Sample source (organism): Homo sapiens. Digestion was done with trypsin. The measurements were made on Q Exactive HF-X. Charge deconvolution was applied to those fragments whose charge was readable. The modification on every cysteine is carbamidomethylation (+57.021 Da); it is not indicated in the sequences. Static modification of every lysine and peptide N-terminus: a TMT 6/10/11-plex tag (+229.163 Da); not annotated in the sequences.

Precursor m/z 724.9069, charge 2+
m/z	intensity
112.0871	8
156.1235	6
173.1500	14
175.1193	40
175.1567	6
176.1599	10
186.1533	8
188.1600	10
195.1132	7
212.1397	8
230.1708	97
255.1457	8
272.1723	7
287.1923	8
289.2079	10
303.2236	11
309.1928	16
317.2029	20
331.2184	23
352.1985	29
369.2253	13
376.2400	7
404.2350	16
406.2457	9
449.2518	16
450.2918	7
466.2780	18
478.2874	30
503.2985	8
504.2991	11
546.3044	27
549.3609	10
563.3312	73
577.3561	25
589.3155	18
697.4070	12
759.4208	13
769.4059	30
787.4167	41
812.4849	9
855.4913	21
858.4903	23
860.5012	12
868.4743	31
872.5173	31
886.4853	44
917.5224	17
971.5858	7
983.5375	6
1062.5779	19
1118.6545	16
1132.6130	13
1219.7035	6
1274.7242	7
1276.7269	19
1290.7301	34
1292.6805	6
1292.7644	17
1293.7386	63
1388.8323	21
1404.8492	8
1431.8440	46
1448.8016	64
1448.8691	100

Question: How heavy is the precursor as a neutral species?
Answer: M = (m/z − 1.00728) × 2 = 1447.799 Da.

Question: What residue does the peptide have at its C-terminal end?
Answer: R (arginine).

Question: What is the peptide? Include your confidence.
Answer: SSQGPTVPPPPR
How sure: 0.99

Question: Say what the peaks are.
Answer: 112.0871 is immonium R-NH3 | 175.1193 is y1 | 230.1708 is tag ion | 255.1457 is y2-NH3 | 272.1723 is y2 | 289.2079 is a1 | 317.2029 is b1 | 352.1985 is y3-NH3 | 369.2253 is y3 | 376.2400 is a2 | 404.2350 is b2 | 449.2518 is y4-NH3 | 466.2780 is y4 | 504.2991 is a3 | 546.3044 is y5-NH3 | 563.3312 is y5 | 589.3155 is b4 | 759.4208 is a6 | 769.4059 is b6-H2O | 787.4167 is b6 | 858.4903 is a7 | 860.5012 is y8 | 868.4743 is b7-H2O | 886.4853 is b7 | 917.5224 is y9 | 983.5375 is b8 | 1062.5779 is b9-H2O | 1132.6130 is y11 | 1448.8016 is precursor

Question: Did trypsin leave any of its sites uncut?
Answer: There are none.